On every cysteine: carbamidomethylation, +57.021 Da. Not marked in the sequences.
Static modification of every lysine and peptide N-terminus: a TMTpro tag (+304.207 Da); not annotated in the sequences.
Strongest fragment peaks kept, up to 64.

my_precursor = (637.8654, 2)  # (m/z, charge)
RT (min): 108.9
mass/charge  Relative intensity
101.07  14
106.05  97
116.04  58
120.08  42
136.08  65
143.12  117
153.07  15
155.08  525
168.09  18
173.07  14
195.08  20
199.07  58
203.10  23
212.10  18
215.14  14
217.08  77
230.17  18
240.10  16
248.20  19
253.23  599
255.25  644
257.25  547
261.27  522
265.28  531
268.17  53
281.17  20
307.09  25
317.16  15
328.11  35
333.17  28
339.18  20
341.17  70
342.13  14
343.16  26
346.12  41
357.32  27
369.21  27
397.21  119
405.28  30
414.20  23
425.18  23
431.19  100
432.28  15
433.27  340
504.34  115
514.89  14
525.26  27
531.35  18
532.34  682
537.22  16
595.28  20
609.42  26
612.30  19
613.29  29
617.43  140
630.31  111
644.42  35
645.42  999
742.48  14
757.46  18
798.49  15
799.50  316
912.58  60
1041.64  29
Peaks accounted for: 645.42 is b3 | 532.34 is b2 | 433.27 is b1 | 799.50 is b5 | 617.43 is a3 | 397.21 is int PGLE | 504.34 is a2 | 630.31 is y6 | 106.05 is y1 | 217.08 is y2-NH3 | 912.58 is b6 | 268.17 is int IPG | 346.12 is y3-NH3 | 405.28 is a1 | 525.26 is int PGLEQ | 612.30 is y6-H2O | 101.07 is imm. Q | 742.48 is b4
Interpretation: QVIPGLEQS [99%]
Elemental formula: C50[13C]7H96N12[15N]2O18 | Theoretical neutral mass: 1273.7203 Da | Explained intensity: 42% | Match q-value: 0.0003 | From protein: peptidylprolyl isomerase (Fkbp11, A0A9J7FAH4) | Location: 91-99 | Cleavage: one end was not made by the enzyme | Order taken from the database: E7-Q8

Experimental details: The biological source of the sample is Cricetulus griseus. Experimental condition: run type: fraction series; strain: CHO-K1 GS; material: cells; extract: tryptic peptides, high pH reversed-phase fraction; fraction: fraction 2. Protease for the digest: trypsin. The mass spectrometer used for acquisition was timsTOF Pro.